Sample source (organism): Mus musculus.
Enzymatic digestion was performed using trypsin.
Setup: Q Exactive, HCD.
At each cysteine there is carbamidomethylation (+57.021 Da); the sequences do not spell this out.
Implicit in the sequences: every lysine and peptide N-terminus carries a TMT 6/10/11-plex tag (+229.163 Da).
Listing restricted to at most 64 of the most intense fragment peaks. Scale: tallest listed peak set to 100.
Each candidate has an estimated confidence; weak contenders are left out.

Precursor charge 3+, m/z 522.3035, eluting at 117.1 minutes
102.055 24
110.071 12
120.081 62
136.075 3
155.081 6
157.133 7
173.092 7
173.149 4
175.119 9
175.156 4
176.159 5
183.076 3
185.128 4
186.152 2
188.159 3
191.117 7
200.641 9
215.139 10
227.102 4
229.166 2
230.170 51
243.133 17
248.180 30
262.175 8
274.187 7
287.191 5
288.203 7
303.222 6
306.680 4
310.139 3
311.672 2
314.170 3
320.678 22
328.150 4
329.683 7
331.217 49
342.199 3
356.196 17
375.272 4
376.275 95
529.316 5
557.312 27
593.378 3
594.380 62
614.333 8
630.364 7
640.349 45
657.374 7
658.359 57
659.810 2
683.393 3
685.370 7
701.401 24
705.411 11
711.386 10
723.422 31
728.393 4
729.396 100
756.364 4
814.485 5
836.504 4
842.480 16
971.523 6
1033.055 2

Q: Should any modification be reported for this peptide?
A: The answer is no.

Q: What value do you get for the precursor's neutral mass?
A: The calculation (m/z − 1.00728) × 3 returns 1563.889 Da.

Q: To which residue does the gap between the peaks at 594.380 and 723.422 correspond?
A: Here the gap is 129.042, a match for glutamate (E) with its residue mass of 129.043.

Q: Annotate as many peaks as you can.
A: {"102.055": "imm(E)", "120.081": "imm(F)", "155.081": "TA-H2O internal", "157.133": "AL-CO internal", "173.092": "TA internal", "185.128": "AL internal", "215.139": "LE-CO internal", "227.102": "PE internal", "230.170": "intact tag", "243.133": "LE internal", "262.175": "y(2)++", "303.222": "a(1)+", "310.139": "PET-H2O internal", "314.170": "ALE internal", "328.150": "PET internal", "331.217": "b(1)+", "376.275": "y(1)+", "529.316": "a(3)+", "557.312": "b(3)+", "594.380": "y(3)+", "630.364": "a(4)+", "640.349": "b(4)-H2O+", "658.359": "b(4)+", "701.401": "a(5)+", "705.411": "y(4)-H2O+", "711.386": "b(5)-H2O+", "723.422": "y(4)+", "729.396": "b(5)+", "814.485": "a(6)+", "836.504": "y(5)+", "842.480": "b(6)+", "971.523": "b(7)+"}

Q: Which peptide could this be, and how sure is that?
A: TPETALEAFK
ID confidence: 0.99

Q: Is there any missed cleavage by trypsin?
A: Zero.

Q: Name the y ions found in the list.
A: y1, y2, y3, y4 and y5.